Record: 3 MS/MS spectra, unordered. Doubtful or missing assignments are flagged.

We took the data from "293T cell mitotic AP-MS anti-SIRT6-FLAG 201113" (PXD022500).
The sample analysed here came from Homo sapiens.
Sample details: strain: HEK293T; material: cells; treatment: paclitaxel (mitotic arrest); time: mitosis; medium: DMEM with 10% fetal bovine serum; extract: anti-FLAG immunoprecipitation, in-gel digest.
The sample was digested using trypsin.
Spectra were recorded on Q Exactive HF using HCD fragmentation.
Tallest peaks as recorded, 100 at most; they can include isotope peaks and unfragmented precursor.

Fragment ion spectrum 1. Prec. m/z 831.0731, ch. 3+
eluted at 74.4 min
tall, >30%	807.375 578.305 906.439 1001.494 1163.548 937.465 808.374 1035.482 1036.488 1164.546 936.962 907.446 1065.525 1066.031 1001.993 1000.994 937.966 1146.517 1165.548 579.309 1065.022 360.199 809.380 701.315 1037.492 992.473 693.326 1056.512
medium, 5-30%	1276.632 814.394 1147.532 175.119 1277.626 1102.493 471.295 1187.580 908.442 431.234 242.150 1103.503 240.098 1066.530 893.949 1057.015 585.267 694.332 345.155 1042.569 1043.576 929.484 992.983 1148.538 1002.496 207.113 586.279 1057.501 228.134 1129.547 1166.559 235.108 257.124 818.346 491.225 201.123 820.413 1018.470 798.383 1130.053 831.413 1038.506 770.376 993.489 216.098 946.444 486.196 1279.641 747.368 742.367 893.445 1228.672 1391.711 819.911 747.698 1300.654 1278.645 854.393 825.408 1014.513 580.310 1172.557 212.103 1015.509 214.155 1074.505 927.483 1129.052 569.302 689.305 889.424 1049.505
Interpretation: none found
Precursor neutral mass: 2490.197 Da

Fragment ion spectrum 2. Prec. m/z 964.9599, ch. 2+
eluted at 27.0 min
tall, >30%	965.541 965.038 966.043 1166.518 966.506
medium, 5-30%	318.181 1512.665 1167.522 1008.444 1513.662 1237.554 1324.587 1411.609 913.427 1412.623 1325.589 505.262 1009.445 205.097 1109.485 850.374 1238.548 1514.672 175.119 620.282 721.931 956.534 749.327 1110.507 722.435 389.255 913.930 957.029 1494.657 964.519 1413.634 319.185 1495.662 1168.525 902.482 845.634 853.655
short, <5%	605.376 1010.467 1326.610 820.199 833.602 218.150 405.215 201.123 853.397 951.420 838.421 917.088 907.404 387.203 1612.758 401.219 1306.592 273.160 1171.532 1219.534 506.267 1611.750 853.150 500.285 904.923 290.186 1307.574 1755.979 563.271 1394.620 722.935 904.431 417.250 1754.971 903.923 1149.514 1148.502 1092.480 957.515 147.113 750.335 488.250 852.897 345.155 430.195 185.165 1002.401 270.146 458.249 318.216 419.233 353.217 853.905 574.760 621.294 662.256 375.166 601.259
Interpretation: FGIVTSSAGTGTTEDTE[Carbamidomethyl]AK
Match probability: 60%
Runners-up: FGIVTSSAGTGTTED[Carbamidomethyl]TEAK, probability 10%
The doubt is over which residue is modified.
Precursor neutral mass: 1927.905 Da
Peak annotations (top candidate): 147.113: y1, 218.150: y2, 505.262: y4, 620.282: y5, 749.327: y6, 850.374: y7, 951.420: y8, 1008.444: y9, 1109.485: y10, 1166.518: y11, 1237.554: y12, 1324.587: y13, 1411.609: y14, 1512.665: y15, 205.097: b2, 318.181: b3, 417.250: b4, 201.123: y2-NH3, 1148.502: y11-H2O, 574.760: y11-H2O²⁺, 1219.534: y12-H2O, 1494.657: y15-H2O, 500.285: b5-H2O, 290.186: a3, 389.255: a4, 319.185: b3 13C, 506.267: y4 13C, 750.335: y6 13C, 1009.445: y9 13C, 1149.514: y11-H2O 13C, 1167.522: y11 13C, 1168.525: y11 13C2, 1238.548: y12 13C, 1325.589: y13 13C, 1412.623: y14 13C, 1413.634: y14 13C2, 1495.662: y15-H2O 13C, 1513.662: y15 13C, 1514.672: y15 13C2

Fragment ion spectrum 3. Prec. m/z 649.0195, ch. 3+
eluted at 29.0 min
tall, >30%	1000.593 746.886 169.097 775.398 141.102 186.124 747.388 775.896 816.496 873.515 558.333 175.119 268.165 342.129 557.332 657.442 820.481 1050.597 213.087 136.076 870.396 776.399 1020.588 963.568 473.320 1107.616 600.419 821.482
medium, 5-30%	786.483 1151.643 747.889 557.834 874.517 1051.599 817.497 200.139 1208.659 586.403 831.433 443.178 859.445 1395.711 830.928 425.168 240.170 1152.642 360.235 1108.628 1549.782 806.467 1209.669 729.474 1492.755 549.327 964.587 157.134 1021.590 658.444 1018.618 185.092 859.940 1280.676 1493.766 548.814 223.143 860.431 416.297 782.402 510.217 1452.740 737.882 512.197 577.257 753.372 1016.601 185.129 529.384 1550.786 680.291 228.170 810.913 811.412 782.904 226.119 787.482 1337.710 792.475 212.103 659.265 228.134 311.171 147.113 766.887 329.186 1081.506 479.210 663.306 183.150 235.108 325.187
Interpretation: VKPAPDETSFSEALLK[Carbamidomethyl]R
Match probability: 60%
Precursor neutral mass: 1944.037 Da
Peak annotations: 175.119: y1, 360.235: y2, 473.320: y3, 586.403: y4, 657.442: y5, 786.483: y6, 873.515: y7, 1020.588: y8, 1107.616: y9, 1208.659: y10, 1337.710: y11, 1452.740: y12, 1549.782: y13, 775.398: y13²⁺, 810.913: y14²⁺, 859.445: y15²⁺, 228.170: b2, 766.887: y13-NH3²⁺, 342.129: internal-PDE, 443.178: internal-PDET, 510.217: internal-PAPDE, 658.444: y5 13C, 775.896: y13²⁺ 13C, 776.399: y13²⁺ 13C2, 787.482: y6 13C, 811.412: y14²⁺ 13C, 859.940: y15²⁺ 13C, 874.517: y7 13C, 1021.590: y8 13C, 1108.628: y9 13C, 1209.669: y10 13C, 1550.786: y13 13C